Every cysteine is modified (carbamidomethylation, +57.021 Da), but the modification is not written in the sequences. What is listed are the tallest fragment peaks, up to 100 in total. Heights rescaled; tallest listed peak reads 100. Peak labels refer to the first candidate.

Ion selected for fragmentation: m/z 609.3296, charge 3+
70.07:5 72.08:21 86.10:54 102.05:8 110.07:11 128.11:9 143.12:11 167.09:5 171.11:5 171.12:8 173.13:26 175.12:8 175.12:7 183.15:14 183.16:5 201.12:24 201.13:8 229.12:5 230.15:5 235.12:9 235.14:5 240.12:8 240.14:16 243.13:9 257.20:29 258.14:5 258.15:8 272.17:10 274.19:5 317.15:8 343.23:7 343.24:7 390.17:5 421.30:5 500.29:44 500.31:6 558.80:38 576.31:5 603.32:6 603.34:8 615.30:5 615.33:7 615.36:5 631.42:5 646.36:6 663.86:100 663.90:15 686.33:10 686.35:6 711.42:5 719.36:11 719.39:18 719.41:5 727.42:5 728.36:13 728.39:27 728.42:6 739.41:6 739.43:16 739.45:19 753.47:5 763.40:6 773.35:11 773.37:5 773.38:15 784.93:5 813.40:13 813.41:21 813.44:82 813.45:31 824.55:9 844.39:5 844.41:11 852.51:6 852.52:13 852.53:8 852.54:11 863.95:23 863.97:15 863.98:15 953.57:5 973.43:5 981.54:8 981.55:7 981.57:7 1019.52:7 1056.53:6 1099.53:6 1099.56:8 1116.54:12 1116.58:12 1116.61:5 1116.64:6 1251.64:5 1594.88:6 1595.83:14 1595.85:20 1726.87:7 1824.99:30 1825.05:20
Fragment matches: y1 +R at 175.12; y2 +P at 272.17; y6 at 727.42; y8 +YE at 1019.52; y9 +P at 1116.58; y9^2 at 558.80; y10^2 +I at 615.33; y11^2 +P at 663.86; y12^2 +E at 728.39; y13^2 +L at 784.93; y14^2 +G at 813.44; y15^2 +T at 863.95; y15^3 at 576.31; b2 +VT at 201.12; b10 at 1099.56; y12-H2O^2 at 719.39; b3-H2O at 240.14; a2 at 173.13; a3 at 230.15; precursor-H2O^3 at 603.32; internal PYE at 390.17; P immonium at 70.07; V immonium at 72.08; L/I immonium at 86.10; E immonium at 102.05
Leading candidate: VTGLEPIPYEELGRPR
Conf.: 0.99
Mods: none | Elemental formula: C82H132N22O25 | Intensity explained: 41% | Bonds covered: 11 of 15 | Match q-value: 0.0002 | Residues the ladder does not order: Y9-E10, E11-R14

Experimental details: Sample species: Streptomyces globisporus. Conditions of this sample: material: mycelium; setting: rhizosphere isolate of wild medicinal plants; medium: ISP-4 broth; time: 3 days growth; extract: intracellular proteins, tryptic digest. enzyme=trypsin. Instrument of acquisition: TripleTOF 5600.